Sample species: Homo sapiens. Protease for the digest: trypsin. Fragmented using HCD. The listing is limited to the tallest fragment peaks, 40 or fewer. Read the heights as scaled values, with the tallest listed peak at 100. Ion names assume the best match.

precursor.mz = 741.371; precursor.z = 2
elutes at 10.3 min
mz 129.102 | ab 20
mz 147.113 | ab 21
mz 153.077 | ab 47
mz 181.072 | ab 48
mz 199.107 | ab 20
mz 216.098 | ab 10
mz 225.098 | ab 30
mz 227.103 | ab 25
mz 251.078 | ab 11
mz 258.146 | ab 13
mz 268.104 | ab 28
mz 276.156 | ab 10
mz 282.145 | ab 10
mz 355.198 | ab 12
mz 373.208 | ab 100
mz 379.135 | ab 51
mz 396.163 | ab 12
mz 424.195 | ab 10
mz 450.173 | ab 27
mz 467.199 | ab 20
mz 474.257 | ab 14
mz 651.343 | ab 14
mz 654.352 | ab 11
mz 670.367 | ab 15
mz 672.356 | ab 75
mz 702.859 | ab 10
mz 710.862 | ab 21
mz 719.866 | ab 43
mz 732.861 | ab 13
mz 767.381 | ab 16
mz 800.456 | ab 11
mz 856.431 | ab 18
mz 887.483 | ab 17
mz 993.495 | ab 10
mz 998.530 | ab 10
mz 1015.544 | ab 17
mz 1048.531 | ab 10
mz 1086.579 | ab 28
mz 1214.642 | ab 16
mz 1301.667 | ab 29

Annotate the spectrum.
147.113 → y1+
276.156 → y2+
373.208 → y3+
474.257 → y4+
672.356 → y6+
800.456 → y7+
887.483 → y8+
1015.544 → y9+
1086.579 → y10+
1214.642 → y11+
1301.667 → y12+
651.343 → y12++
181.072 → b1+
268.104 → b2+
396.163 → b3+
467.199 → b4+
129.102 → y1-H2O+
258.146 → y2-H2O+
355.198 → y3-H2O+
654.352 → y6-H2O+
379.135 → b3-NH3+
450.173 → b4-NH3+
153.077 → a1+
732.861 → precursor-NH3++
199.107 → int(PT)
216.098 → int(SQ)
227.103 → int(PE)

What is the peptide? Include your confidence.
[+43.0058]-HSQAQSKPTTPEK (0.99)